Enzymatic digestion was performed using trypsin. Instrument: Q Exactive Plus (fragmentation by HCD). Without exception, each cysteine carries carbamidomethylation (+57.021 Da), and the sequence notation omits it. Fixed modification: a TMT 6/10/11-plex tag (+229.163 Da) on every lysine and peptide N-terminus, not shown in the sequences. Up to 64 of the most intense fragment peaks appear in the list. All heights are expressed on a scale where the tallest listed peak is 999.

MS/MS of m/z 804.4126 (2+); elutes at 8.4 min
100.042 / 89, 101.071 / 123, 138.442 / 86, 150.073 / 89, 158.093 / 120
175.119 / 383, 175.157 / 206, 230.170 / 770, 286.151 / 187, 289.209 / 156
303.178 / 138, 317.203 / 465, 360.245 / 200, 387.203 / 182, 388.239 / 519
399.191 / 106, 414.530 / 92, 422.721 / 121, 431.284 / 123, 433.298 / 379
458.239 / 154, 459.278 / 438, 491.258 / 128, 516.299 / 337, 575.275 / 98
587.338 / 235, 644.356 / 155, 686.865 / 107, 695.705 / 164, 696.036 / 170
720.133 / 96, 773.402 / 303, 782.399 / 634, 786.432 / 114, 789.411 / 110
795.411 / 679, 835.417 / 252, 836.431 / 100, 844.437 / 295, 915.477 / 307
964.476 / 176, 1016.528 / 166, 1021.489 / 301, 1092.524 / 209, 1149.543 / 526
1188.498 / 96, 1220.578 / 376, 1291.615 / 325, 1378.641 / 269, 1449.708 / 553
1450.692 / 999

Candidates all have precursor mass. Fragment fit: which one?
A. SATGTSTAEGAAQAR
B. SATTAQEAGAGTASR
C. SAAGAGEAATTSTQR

C

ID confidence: 99%
Marked peaks: 175.119 (y1), 303.178 (y2), 491.258 (y4), 835.417 (y8), 964.476 (y9), 1021.489 (y10), 1092.524 (y11), 1149.543 (y12), 575.275 (y12++), 1220.578 (y13), 1291.615 (y14), 317.203 (b1), 388.239 (b2), 459.278 (b3), 516.299 (b4), 587.338 (b5), 644.356 (b6), 773.402 (b7), 844.437 (b8), 915.477 (b9), 1016.528 (b10), 158.093 (y1-NH3), 286.151 (y2-NH3), 387.203 (y3-NH3), 289.209 (a1), 360.245 (a2), 431.284 (a3), 795.411 (p-H2O++), 101.071 (imm. Q), 230.170 (intact tag)